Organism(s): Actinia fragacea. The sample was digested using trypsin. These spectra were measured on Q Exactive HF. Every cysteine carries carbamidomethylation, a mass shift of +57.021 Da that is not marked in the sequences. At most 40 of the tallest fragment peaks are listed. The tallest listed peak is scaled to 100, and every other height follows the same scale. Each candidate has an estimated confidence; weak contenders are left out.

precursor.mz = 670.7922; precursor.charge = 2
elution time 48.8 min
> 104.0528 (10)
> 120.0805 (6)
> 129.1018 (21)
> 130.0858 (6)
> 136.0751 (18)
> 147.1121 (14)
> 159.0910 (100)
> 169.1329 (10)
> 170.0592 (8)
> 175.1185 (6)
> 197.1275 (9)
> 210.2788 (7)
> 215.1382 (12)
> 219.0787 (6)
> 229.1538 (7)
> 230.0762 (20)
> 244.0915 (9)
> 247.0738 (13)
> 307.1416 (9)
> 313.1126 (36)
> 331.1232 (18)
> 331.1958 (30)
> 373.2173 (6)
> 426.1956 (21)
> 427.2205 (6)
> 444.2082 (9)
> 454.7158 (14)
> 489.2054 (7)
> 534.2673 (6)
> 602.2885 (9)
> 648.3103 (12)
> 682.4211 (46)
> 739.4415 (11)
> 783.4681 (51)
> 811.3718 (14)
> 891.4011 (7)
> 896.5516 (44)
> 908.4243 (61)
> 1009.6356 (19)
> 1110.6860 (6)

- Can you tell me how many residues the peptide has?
  10 residues in total.

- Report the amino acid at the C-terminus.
  K (lysine).

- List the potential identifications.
  MDWPYNNLCK (99%)

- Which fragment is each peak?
  immonium W: 159.09
y7: 908.42
y1-H2O: 129.10
immonium Y: 136.08
y1: 147.11
y6: 811.37
y7++: 454.72
b2: 247.07
y5: 648.31
immonium M: 104.05
y2: 307.14
int(PYNNL): 602.29
int(PYNN): 489.21
y7-NH3: 891.40
y4: 534.27
y1-NH3: 130.09
a2: 219.08

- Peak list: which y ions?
  y1, y2, y4, y5, y6 and y7.

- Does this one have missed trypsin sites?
  No site was missed.

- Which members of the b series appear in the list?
  b2.